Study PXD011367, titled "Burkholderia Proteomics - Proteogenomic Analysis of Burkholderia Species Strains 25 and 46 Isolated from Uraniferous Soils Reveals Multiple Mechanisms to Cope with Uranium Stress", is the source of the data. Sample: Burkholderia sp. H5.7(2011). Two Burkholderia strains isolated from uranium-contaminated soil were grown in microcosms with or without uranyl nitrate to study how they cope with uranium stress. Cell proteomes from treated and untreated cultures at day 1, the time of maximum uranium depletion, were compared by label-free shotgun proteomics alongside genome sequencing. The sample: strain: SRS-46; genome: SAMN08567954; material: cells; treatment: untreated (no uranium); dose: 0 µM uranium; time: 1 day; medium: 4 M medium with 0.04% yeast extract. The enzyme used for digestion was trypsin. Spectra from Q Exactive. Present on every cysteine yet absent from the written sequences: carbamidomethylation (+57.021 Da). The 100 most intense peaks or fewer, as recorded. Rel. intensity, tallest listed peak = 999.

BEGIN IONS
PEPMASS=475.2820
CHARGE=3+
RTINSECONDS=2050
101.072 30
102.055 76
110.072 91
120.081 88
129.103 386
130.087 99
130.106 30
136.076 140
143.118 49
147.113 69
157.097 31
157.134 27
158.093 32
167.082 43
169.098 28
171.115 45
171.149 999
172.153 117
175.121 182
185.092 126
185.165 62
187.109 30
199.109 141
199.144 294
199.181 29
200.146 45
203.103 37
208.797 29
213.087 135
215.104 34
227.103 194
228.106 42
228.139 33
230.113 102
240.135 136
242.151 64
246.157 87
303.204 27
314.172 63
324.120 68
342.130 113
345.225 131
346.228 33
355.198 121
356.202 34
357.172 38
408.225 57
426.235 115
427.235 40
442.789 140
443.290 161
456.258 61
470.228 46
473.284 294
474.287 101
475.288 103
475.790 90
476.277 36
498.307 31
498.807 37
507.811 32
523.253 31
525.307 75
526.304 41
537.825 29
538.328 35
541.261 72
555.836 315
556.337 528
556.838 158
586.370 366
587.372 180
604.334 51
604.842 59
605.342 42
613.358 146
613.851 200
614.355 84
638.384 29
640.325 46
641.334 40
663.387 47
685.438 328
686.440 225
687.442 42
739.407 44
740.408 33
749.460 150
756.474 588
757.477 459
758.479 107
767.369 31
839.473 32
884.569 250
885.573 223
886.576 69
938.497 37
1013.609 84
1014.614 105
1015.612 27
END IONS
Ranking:
* VVDPEKAVIQVAR (99%)
PTMs: none
Elemental formula: C63H110N18O19
Precursor mass error: +3.3 ppm
Matched intensity: 67%
Backbone bonds with an ion: 11 of 12
Precursor neutral mass: 1422.824 Da
Fragment assignments:
175.121 y1 +R
246.157 y2 +A
345.225 y3 +V
473.284 y4 +Q
586.370 y5 +I
685.438 y6 +V
756.474 y7 +A
884.569 y8 +K
442.789 y8 2+
1013.609 y9 +E
555.836 y10 2+ +P
199.144 b2 +VV
314.172 b3 +D
739.407 b7
158.093 y1-NH3
456.258 y4-NH3
498.307 y9-H2O 2+
604.842 y11-NH3 2+
171.149 a2
143.118 internal-AV-CO
171.115 internal-AV
185.092 internal-DP-CO
187.109 internal-VD-CO
199.109 internal-PE-CO
213.087 internal-DP
215.104 internal-VD
227.103 internal-PE
242.151 internal-IQ
324.120 internal-DPE-H2O
342.130 internal-DPE
355.198 internal-PEK
426.235 internal-PEKA
470.228 internal-DPEK
525.307 internal-PEKAV
101.072 imm Q
102.055 imm E
172.153 a2 iso1
200.146 b2 iso1
228.106 internal-PE iso1
346.228 y3 iso1
356.202 internal-PEK iso1
427.235 internal-PEKA iso1
474.287 y4 iso1
498.807 y9-H2O 2+ iso1
587.372 y5 iso1
605.342 y11-NH3 2+ iso1
686.440 y6 iso1
687.442 y6 iso2
740.408 b7 iso1
757.477 y7 iso1
758.479 y7 iso2
885.573 y8 iso1
886.576 y8 iso2
1014.614 y9 iso1
1015.612 y9 iso2